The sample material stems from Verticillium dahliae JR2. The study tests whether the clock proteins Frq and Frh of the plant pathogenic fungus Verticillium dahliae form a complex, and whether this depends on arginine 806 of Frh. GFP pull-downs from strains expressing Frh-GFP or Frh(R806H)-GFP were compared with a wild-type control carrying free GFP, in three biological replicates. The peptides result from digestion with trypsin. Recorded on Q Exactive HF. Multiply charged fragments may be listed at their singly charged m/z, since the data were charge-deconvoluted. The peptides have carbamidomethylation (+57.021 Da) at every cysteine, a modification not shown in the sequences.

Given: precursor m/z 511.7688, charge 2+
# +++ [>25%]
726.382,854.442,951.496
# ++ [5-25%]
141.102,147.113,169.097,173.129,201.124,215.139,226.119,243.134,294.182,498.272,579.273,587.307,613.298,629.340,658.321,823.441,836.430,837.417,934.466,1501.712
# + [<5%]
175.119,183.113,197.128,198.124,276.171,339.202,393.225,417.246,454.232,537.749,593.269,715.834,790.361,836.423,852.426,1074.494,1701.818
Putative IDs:
1) APQLDGFFK (0.99)
Molecular formula: C49H71N11O13
Theoretical neutral mass: 1021.5233 Da
Precursor error: -0.2 ppm
Bonds covered: 7 of 8
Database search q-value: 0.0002
Source protein: Peptidase M20 dimerisation domain-containing protein (BJF96_g7025, A0A2J8DQE1)
Location: 2-10
Taxon: Verticillium dahliae
Observed mass: 1021.523 Da
Stretches of unproven order: G6-F7
Fragment ions: 147.113 y_1 | 294.182 y_2 | 498.272 y_4 | 613.298 y_5 | 726.382 y_6 | 854.442 y_7 | 951.496 y_8 | 169.097 b_2 | 276.171 y_2-H2O | 836.430 y_7-H2O | 837.417 y_7-NH3 | 934.466 y_8-NH3 | 141.102 a_2 | 198.124 PQ-CO internal | 226.119 PQ internal | 339.202 PQL internal | 454.232 PQLD internal | 658.321 PQLDGF internal